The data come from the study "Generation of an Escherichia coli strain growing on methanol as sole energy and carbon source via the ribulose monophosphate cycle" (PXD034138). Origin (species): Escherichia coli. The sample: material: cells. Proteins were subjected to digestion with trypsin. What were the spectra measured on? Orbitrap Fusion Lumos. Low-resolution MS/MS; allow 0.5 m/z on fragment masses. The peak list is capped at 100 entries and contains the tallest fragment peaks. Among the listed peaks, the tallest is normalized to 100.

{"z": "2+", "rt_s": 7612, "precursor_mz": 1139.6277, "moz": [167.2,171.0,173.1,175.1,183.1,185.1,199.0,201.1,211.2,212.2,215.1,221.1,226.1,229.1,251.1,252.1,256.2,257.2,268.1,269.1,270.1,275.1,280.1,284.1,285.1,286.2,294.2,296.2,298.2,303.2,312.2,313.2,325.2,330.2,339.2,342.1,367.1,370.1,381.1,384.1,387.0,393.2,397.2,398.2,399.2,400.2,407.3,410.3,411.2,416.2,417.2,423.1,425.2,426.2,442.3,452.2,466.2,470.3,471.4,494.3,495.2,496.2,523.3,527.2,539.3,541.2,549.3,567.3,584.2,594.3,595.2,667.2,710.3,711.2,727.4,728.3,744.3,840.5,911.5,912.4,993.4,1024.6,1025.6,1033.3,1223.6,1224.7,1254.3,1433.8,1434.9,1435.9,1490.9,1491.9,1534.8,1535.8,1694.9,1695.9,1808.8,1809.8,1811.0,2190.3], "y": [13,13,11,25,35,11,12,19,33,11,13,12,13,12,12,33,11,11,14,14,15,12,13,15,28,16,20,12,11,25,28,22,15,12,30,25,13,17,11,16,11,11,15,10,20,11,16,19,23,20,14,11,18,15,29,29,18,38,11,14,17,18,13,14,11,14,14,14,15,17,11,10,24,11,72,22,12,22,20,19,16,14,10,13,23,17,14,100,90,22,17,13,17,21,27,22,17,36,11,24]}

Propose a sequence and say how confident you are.
* KGFHNC(+57.02)TPIQALALPLTLAGR 0.99

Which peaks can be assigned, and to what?
- 175.1: y(1)+
- 215.1: y(2)-NH3+
- 285.1: y(3)-H2O+
- 303.2: y(3)+
- 399.2: y(4)-NH3+
- 416.2: y(4)+
- 442.3: a(4)+
- 452.2: b(4)-H2O+
- 470.3: b(4)+
- 471.4: b(4)+ isotope
- 567.3: b(5)-NH3+
- 584.2: b(5)+
- 710.3: y(7)-NH3+
- 711.2: y(7)-NH3+ isotope
- 727.4: y(7)+
- 728.3: y(7)+ isotope
- 744.3: b(6)+
- 840.5: y(8)+
- 911.5: y(9)+
- 1024.6: y(10)+
- 1025.6: y(10)+ isotope
- 1223.6: y(12)+
- 1224.7: y(12)+ isotope
- 1433.8: y(14)+
- 1434.9: y(14)+ isotope
- 1534.8: y(15)+
- 1694.9: y(16)+
- 1695.9: y(16)+ isotope
- 1808.8: y(17)+